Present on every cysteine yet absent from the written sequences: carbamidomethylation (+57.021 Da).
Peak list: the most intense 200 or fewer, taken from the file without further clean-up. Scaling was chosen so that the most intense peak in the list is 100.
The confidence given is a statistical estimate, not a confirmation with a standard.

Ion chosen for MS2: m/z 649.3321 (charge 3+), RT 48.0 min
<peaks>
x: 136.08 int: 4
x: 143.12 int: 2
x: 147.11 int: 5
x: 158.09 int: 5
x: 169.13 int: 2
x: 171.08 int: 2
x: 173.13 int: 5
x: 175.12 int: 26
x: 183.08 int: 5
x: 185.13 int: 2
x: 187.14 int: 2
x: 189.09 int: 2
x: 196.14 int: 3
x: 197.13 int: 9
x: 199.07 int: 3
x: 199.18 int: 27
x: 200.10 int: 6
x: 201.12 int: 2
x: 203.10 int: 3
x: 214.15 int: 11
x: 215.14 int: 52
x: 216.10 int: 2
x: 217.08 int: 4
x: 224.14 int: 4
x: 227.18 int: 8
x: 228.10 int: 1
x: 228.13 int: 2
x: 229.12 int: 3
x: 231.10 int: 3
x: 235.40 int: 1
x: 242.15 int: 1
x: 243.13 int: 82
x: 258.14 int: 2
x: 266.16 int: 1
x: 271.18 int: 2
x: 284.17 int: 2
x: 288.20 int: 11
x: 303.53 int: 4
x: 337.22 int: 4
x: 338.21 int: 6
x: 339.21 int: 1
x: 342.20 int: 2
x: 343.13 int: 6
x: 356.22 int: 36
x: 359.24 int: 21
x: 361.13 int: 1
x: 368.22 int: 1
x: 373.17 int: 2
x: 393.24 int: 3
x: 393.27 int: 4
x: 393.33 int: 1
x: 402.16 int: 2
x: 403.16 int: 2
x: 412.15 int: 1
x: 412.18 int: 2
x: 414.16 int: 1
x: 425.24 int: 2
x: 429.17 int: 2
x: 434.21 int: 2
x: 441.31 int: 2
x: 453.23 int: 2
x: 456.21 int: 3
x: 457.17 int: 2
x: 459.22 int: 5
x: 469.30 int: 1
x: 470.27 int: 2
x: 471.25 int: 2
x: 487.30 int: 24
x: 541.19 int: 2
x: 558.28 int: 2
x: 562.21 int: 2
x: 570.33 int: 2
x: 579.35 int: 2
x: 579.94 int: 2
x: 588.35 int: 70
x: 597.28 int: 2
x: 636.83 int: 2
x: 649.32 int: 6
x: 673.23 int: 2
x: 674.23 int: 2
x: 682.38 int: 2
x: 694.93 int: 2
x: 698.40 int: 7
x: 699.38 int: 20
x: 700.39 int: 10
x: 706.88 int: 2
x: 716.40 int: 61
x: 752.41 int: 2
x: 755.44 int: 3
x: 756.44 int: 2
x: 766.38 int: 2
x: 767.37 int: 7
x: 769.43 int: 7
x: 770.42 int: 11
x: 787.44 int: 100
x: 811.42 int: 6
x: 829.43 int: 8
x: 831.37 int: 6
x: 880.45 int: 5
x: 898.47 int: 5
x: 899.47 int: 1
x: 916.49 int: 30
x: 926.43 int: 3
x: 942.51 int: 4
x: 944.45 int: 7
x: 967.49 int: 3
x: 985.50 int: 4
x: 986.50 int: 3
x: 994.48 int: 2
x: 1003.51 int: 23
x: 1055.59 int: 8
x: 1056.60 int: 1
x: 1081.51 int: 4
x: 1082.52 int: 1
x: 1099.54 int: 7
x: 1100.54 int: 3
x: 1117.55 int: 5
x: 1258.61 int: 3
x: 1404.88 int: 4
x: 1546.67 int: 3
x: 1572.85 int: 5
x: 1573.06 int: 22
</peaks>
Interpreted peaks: y1 +R 175.12; y2 +L 288.20; y3 +A 359.24; y4 +Q 487.30; y5 +T 588.35; y6 +Q 716.40; y7 +A 787.44; y8 +E 916.49; y9 +S 1003.51; y10 +N 1117.55; b2 +LE 243.13; b3 +L 356.22; b4 +I 469.30; b8 829.43; y1-NH3 158.09; y2-NH3 271.18; y4-NH3 470.27; y5-H2O 570.33; y6-H2O 698.40; y6-NH3 699.38; y7-H2O 769.43; y7-NH3 770.42; y8-H2O 898.47; y9-H2O 985.50; y12-NH3 1258.61; b3-H2O 338.21; b8-H2O 811.42; a2 215.14; a4 441.31; internal-AL 185.13; internal-SE-CO 189.09; internal-SE-H2O 199.07; internal-LI-CO 199.18; internal-AQ 200.10; internal-ID-CO 201.12; internal-TN 216.10; internal-SE 217.08; internal-LI 227.18; internal-ID 229.12; internal-LID 342.20; internal-DSGT 361.13; internal-IDSG 373.17; internal-NSEA 402.16; internal-ELID 471.25; b3-H2O isotope 339.21; y6-NH3 isotope 700.39; y9-H2O isotope 986.50
Suggested sequence: LELIDSGTNSEAQTQALR, 0.99
Modified residues: none
Elemental formula: C80H136N24O32
Calculated mass: 1944.9752 Da
Mass error: -0.4 ppm
Explained intensity: 74%
Bonds covered: 13 of 17
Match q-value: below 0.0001
Stretches of unproven order: L1-E2, D5-T8

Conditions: Sample origin: Schistosoma mansoni. Experimental condition: material: esophageal fragment; time: adult, 45 days after mouse infection. The peptides result from digestion with trypsin.